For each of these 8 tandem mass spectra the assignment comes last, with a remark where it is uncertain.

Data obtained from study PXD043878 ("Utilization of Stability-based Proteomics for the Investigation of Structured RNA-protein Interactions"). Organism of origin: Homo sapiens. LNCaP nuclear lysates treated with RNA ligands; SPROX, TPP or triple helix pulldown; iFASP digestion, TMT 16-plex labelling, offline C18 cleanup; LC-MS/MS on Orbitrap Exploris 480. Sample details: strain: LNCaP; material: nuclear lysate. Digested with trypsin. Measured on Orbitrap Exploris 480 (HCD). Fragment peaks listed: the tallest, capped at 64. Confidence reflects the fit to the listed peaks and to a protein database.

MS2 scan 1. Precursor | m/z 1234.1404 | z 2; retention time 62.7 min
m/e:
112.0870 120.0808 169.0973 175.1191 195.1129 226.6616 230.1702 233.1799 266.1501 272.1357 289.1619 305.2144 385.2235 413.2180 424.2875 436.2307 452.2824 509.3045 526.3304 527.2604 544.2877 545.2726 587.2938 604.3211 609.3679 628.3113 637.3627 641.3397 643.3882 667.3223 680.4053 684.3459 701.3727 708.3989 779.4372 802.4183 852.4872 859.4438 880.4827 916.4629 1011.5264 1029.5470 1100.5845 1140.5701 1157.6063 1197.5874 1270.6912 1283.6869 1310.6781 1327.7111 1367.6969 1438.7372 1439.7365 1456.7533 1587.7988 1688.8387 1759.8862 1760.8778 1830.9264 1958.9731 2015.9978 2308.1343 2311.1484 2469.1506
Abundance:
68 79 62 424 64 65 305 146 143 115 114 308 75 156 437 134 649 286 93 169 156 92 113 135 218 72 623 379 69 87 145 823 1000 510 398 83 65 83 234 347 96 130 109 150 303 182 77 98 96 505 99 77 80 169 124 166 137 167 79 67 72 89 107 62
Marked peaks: 175.1191 y1 +R, 289.1619 y2 +N, 436.2307 y3 +F, 604.3211 y5 +PA, 701.3727 y6 +P, 802.4183 y7 +T, 859.4438 y8 +G, 916.4629 y9 +G, 1029.5470 y10 +I, 1100.5845 y11 +A, 1157.6063 y12 +G, 1270.6912 y13 +I, 1327.7111 y14 +G, 1456.7533 y15 +E, 1587.7988 y16 +M, 1688.8387 y17 +T, 1759.8862 y18 +A, 1830.9264 y19 +A, 1958.9731 y20 +Q, 2015.9978 y21 +G, 452.2824 b1 +(+304.21)-F, 509.3045 b2 +G, 637.3627 b3 +Q, 708.3989 b4 +A, 779.4372 b5 +A, 880.4827 b6 +T, 1011.5264 b7 +M, 1140.5701 b8 +E, 1197.5874 b9 +G, 1310.6781 b10 +I, 1367.6969 b11 +G, 1438.7372 b12 +A, 272.1357 y2-NH3, 587.2938 y5-NH3, 684.3459 y6-NH3, 1439.7365 y15-NH3, 424.2875 a1, 609.3679 a3, 680.4053 a4, 852.4872 a6, 169.0973 internal PA, 195.1129 internal PP, 266.1501 internal PPA, 413.2180 internal PPAF, 527.2604 internal PPAFN, 112.0870 imm(R-NH3), 120.0808 imm(F), 305.2144 whole tag, 1760.8778 y18 isotope
Hits:
1. (+304.21)-FGQAATMEGIGAIGGTPPAFNR: 0.99
PTMs: a TMTpro tag on the N-terminus | Matched intensity: 85% | Bond coverage: 20 of 21 | Organism: Homo sapiens

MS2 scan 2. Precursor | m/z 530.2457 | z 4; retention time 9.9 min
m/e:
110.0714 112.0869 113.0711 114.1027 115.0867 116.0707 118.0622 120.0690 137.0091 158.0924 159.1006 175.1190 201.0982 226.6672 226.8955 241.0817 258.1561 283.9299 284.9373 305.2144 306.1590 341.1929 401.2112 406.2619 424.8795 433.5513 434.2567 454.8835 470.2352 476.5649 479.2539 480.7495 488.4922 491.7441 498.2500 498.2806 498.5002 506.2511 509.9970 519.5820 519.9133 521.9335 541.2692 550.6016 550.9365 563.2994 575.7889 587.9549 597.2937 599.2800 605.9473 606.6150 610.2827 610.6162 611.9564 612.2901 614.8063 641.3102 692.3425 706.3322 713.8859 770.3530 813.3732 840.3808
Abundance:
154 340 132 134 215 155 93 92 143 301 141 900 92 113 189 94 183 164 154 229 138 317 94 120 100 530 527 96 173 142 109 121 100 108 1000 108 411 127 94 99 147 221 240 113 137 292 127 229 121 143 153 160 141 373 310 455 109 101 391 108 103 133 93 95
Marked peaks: 175.1190 y1 +R, 306.1590 y2 +M, 434.2567 b1 +(+304.21)-E, 563.2994 b2 +E, 692.3425 b3 +E, 158.0924 y1-NH3, 406.2619 a1, 112.0869 imm(R-NH3), 305.2144 whole tag
Hits:
1. (+304.21)-EEEM(+15.99)RRQQEEM(+15.99)MR: 0.70
2. (+304.21)-EEEMRRQQEEM(+15.99)M(+15.99)R: 0.15
3. (+304.21)-EEEM(+15.99)RRQQEEMM(+15.99)R: 0.10
The doubt is over which residue is modified.
Organism: Homo sapiens

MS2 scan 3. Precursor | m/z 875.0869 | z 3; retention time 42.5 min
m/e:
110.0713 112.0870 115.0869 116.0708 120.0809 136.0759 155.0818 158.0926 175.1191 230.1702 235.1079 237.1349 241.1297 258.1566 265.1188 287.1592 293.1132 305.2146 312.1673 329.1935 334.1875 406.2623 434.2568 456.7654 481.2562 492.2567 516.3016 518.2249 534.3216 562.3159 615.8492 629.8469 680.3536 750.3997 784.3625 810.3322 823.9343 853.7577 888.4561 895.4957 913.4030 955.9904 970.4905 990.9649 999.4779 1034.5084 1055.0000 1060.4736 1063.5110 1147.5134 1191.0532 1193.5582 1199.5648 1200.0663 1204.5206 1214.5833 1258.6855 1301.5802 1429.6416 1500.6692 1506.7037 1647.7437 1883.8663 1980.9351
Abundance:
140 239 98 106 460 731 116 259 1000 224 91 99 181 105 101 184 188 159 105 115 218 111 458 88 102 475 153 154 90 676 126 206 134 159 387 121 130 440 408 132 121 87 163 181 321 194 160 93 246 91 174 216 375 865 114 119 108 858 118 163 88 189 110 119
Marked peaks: 175.1191 y1 +R, 434.2568 b1 +(+304.21)-E, 562.3159 b2 +Q, 456.7654 b5^2+ +PPR, 1258.6855 b8 +FAQ, 629.8469 b8^2+, 750.3997 b11^2+ +PGS, 823.9343 b12^2+ +F, 888.4561 b13^2+ +E, 1034.5084 b15^2+ +YE, 158.0926 y1-NH3, 258.1566 y2-CH4SO, 329.1935 y3-CH4SO, 492.2567 y4-CH4SO, 784.3625 y6-CH4SO, 913.4030 y7-CH4SO, 1060.4736 y8-CH4SO, 1147.5134 y9-CH4SO, 1204.5206 y10-CH4SO, 1301.5802 y11-CH4SO, 1429.6416 y12-CH4SO, 1500.6692 y13-CH4SO, 1647.7437 y14-CH4SO, 895.4957 b5-NH3, 406.2623 a1, 534.3216 a2, 853.7577 prec-CH4SO^3+, 518.2249 internal PGSFE, 112.0870 imm(R-NH3), 120.0809 imm(F), 136.0759 imm(Y), 305.2146 whole tag
Hits:
1. (+304.21)-EQPPRFAQPGSFEYEYAM(+15.99)R: 0.99
PTMs: a TMTpro tag on the N-terminus and oxidation on M18 | Matched intensity: 61% | Bond coverage: 9 of 18 | Organism: Homo sapiens

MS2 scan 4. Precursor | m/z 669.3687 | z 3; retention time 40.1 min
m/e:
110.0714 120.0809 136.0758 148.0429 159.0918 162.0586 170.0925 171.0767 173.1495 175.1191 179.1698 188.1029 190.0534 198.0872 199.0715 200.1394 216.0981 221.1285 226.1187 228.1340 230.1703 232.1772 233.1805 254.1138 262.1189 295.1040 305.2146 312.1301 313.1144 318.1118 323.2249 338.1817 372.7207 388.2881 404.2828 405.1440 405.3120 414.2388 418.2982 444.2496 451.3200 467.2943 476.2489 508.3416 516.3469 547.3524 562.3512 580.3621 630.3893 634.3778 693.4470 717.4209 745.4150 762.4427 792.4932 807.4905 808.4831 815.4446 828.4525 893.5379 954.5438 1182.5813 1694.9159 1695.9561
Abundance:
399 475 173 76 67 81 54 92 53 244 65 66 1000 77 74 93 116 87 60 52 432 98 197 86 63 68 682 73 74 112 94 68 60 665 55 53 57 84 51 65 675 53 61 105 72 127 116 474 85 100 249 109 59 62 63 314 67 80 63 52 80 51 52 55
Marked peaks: 451.3200 y1 +K(+304.21), 580.3621 y2 +E, 693.4470 y3 +L, 807.4905 y4 +N, 190.0534 b1 +(+42.01)-M(+15.99), 318.1118 b2 +Q, 405.1440 b3 +S, 476.2489 b5^2+ +NK(+304.21), 562.3512 y2-H2O, 254.1138 b2-CH4SO, 1182.5813 b7-NH3, 162.0586 a1, 762.4427 internal QSNK(+304.21), 120.0809 imm(F), 305.2146 whole tag
Hits:
1. (+42.01)-M(+15.99)QSNK(+304.21)TFNLEK(+304.21): 0.99
PTMs: acetylation on the N-terminus, oxidation on M1, a TMTpro tag on K5 and a TMTpro tag on K11 | Matched intensity: 46% | Bond coverage: 8 of 10 | Organism: Homo sapiens

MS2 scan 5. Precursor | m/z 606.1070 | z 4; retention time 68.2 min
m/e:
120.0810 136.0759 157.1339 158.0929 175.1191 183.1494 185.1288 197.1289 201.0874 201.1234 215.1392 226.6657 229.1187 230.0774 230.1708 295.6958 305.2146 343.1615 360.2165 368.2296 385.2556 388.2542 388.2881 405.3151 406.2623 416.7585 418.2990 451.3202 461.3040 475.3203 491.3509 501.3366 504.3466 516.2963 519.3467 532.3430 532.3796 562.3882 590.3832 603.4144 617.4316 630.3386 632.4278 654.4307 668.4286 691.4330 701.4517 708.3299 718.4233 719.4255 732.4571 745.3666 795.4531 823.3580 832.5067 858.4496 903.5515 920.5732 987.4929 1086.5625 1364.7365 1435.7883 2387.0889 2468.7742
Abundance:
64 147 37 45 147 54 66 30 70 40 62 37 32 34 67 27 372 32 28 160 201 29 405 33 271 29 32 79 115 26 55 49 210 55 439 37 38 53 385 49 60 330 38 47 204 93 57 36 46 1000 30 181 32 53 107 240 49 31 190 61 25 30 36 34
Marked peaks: 175.1191 y1 +R, 385.2556 y3 +PL, 516.2963 y4 +M, 630.3386 y5 +N, 745.3666 y6 +D, 858.4496 y7 +L, 987.4929 y8 +E, 1086.5625 y9 +V, 795.4531 y11^2+ +AK(+304.21), 406.2623 b1 +(+304.21)-T, 519.3467 b2 +L, 590.3832 b3 +A, 719.4255 b4 +E, 832.5067 b5 +I, 903.5515 b6 +A, 668.4286 b7^2+ +K(+304.21), 158.0929 y1-NH3, 368.2296 y3-NH3, 501.3366 b2-H2O, 491.3509 a2, 562.3882 a3, 691.4330 a4, 157.1339 internal LA-CO, 185.1288 internal LA, 201.0874 internal AE, 201.1234 internal VE-CO, 229.1187 internal VE, 230.0774 internal DN, 343.1615 internal LDN, 504.3466 internal AK(+304.21), 532.3796 internal K(+304.21)V, 603.4144 internal AK(+304.21)V, 617.4316 internal IAK(+304.21), 732.4571 internal AK(+304.21)VE, 305.2146 whole tag
Hits:
1. (+304.21)-TLAEIAK(+304.21)VELDNMPLR: 0.99
PTMs: a TMTpro tag on the N-terminus and a TMTpro tag on K7 | Matched intensity: 76% | Bond coverage: 14 of 15 | Organism: Homo sapiens

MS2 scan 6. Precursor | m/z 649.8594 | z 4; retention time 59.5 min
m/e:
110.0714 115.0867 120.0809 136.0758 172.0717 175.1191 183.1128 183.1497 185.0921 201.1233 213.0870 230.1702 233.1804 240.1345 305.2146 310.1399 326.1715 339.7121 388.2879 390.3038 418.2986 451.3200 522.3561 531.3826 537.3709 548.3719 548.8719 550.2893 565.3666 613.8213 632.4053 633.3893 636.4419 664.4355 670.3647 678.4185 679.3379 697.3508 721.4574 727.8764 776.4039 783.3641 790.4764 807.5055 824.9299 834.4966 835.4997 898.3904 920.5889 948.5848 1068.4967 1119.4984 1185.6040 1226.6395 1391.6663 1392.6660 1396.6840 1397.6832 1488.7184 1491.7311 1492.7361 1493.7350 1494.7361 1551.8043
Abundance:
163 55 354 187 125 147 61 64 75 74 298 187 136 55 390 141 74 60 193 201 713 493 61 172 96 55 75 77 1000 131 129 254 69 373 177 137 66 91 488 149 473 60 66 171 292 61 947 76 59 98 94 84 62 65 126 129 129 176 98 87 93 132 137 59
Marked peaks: 451.3200 y1 +K(+304.21), 1226.6395 y7, 613.8213 y7^2+, 670.3647 y8^2+ +I, 727.8764 y9^2+ +D, 1551.8043 y10 +P, 776.4039 y10^2+, 824.9299 y11^2+ +P, 550.2893 y11^3+, 418.2986 b1 +(+304.21)-L, 565.3666 b2 +F, 664.4355 b3 +V, 721.4574 b4 +G, 835.4997 b5 +N, 948.5848 b6 +L, 390.3038 a1, 537.3709 a2, 636.4419 a3, 807.5055 a5, 920.5889 a6, 172.0717 internal GN, 185.0921 internal PD-CO, 213.0870 internal PD, 310.1399 internal PPD, 326.1715 internal PDI, 120.0809 imm(F), 305.2146 whole tag
Hits:
1. (+304.21)-LFVGNLPPDITEEEMRK(+304.21): 0.99
PTMs: a TMTpro tag on the N-terminus and a TMTpro tag on K17 | Matched intensity: 65% | Bond coverage: 11 of 16 | Organism: Homo sapiens

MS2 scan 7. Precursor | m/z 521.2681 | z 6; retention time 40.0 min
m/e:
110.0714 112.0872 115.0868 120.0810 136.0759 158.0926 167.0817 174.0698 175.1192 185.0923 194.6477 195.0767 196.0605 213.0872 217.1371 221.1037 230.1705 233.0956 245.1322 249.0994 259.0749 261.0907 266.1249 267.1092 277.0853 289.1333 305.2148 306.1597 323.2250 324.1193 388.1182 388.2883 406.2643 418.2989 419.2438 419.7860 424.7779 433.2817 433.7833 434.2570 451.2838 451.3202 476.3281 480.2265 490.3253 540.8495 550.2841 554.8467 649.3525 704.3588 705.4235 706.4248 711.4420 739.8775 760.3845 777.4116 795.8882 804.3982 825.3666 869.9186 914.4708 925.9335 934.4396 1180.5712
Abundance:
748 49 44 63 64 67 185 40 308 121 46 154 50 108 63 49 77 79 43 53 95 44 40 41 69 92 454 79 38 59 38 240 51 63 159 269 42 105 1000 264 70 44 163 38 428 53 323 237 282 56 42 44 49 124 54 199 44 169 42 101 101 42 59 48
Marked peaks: 175.1192 y1 +R, 306.1597 y2 +M, 419.2438 y3 +L, 550.2841 y4 +M, 649.3525 y5 +V, 777.4116 y6 +Q, 914.4708 y7 +H, 1180.5712 y9 +HE, 704.3588 y11^2+ +AR, 739.8775 y12^2+ +A, 804.3982 y13^2+ +E, 869.9186 y14^2+ +M, 934.4396 y15^2+ +E, 434.2570 b1 +(+304.21)-E, 433.7833 b2^2+ +K(+304.21), 490.3253 b3^2+ +L, 554.8467 b4^2+ +E, 158.0926 y1-NH3, 289.1333 y2-NH3, 760.3845 y6-NH3, 795.8882 y13-NH3^2+, 925.9335 y15-NH3^2+, 424.7779 b2-H2O^2+, 406.2643 a1, 217.1371 internal ML-CO, 233.0956 internal EM-CO, 245.1322 internal ML, 249.0994 internal HE-H2O, 259.0749 internal EM(+15.99)-H2O, 261.0907 internal EM, 266.1249 internal HQ, 267.1092 internal HE, 277.0853 internal EM(+15.99), 110.0714 imm(H), 112.0872 imm(R-NH3), 305.2148 whole tag
Hits:
1. (+304.21)-EK(+304.21)LEM(+15.99)EMEAARHEHQVMLMR: 0.95
PTMs: a TMTpro tag on the N-terminus, a TMTpro tag on K2 and oxidation on M5 | Matched intensity: 72% | Bond coverage: 17 of 19 | Organism: Homo sapiens

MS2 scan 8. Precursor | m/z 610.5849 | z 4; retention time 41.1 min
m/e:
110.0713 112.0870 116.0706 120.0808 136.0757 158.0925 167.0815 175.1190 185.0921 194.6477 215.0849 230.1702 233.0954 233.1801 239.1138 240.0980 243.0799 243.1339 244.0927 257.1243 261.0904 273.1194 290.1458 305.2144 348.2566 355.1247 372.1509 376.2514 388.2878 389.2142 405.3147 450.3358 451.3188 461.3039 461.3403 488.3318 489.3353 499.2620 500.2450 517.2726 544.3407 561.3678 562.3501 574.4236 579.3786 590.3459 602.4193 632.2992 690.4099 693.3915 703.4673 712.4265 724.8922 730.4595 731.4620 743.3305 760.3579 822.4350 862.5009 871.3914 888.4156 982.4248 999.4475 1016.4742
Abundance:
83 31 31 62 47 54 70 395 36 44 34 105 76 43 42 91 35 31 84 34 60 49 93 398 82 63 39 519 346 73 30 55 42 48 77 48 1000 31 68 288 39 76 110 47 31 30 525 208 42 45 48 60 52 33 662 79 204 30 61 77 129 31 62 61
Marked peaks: 175.1190 y1 +R, 290.1458 y2 +D, 389.2142 y3 +V, 517.2726 y4 +Q, 632.2992 y5 +D, 760.3579 y6 +Q, 888.4156 y7 +Q, 1016.4742 y8 +Q, 724.8922 y9^2+ +K(+304.21), 376.2514 b1 +(+304.21)-A, 489.3353 b2 +L, 602.4193 b3 +I, 731.4620 b4 +E, 862.5009 b5 +M, 712.4265 b7^2+ +EK(+304.21), 158.0925 y1-NH3, 273.1194 y2-NH3, 499.2620 y4-H2O, 500.2450 y4-NH3, 743.3305 y6-NH3, 871.3914 y7-NH3, 999.4475 y8-NH3, 348.2566 a1, 461.3403 a2, 574.4236 a3, 703.4673 a4, 233.0954 internal EM-CO, 243.0799 internal EM-H2O, 243.1339 internal IE, 244.0927 internal QD, 257.1243 internal QQ, 261.0904 internal EM, 372.1509 internal QQD, 544.3407 internal EK(+304.21)-H2O, 561.3678 internal K(+304.21)Q, 562.3501 internal EK(+304.21), 690.4099 internal EK(+304.21)Q, 693.3915 internal MEK(+304.21), 822.4350 internal EMEK(+304.21), 112.0870 imm(R-NH3), 305.2144 whole tag
Hits:
1. (+304.21)-ALIEMEK(+304.21)QQQDQVDR: 0.99
PTMs: a TMTpro tag on the N-terminus and a TMTpro tag on K7 | Matched intensity: 81% | Bond coverage: 14 of 14 | Organism: Homo sapiens